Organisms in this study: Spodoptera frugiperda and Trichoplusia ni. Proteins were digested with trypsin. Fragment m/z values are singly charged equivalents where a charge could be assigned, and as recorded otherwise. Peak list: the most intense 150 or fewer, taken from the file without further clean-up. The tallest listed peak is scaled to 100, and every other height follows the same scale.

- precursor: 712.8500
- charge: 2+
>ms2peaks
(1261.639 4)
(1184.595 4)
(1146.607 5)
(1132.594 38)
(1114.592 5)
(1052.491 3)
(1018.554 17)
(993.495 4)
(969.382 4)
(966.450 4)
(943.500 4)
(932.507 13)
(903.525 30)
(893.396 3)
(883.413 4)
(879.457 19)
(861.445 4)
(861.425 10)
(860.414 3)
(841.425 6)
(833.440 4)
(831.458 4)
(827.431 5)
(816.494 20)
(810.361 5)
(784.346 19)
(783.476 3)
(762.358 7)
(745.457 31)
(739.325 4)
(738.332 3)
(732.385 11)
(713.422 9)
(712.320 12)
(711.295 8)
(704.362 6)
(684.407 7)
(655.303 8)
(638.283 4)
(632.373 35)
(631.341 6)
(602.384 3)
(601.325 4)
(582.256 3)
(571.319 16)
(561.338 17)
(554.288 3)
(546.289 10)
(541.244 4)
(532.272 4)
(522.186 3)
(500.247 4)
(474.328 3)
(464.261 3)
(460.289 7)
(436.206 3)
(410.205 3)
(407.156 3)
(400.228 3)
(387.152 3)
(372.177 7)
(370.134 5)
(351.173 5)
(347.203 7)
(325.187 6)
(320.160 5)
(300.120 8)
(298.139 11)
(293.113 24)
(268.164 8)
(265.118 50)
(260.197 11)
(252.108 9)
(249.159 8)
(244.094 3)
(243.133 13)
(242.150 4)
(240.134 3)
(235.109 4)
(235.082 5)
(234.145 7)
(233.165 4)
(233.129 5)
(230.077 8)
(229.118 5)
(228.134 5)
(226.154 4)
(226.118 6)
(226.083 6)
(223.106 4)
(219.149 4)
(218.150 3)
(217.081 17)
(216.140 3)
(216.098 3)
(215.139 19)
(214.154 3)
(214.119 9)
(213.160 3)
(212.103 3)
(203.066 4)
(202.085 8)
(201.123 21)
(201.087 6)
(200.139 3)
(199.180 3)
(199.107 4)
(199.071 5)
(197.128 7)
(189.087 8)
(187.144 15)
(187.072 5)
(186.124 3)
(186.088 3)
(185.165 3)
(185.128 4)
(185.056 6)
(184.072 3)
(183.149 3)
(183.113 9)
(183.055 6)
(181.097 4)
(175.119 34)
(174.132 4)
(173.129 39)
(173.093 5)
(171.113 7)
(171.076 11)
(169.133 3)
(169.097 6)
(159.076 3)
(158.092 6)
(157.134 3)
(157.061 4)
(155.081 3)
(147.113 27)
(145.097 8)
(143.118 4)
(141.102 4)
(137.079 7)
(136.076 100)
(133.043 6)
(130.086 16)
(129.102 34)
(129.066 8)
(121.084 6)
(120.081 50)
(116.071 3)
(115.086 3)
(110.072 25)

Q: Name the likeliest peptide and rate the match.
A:
1. YENDSALATLATR (0.90)

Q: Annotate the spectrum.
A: y1 = 175.119 | y3 = 347.203 | y4 = 460.289 | y5 = 561.338 | y6 = 632.373 | y7 = 745.457 | y8 = 816.494 | y9 = 903.525 | y10 = 1018.554 | y11 = 1132.594 | y12 = 1261.639 | b2 = 293.113 | b3 = 407.156 | b4 = 522.186 | y1-NH3 = 158.092 | y11-H2O = 1114.592 | a2 = 265.118 | imm(Y) = 136.076 | imm(Y) M+1 = 137.079

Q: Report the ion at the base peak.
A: The annotation at m/z 136.076 is imm(Y), which stands for the immonium ion of tyrosine.

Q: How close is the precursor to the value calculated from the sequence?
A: m/z calculated: 712.8544. Resulting error: -6.2 ppm.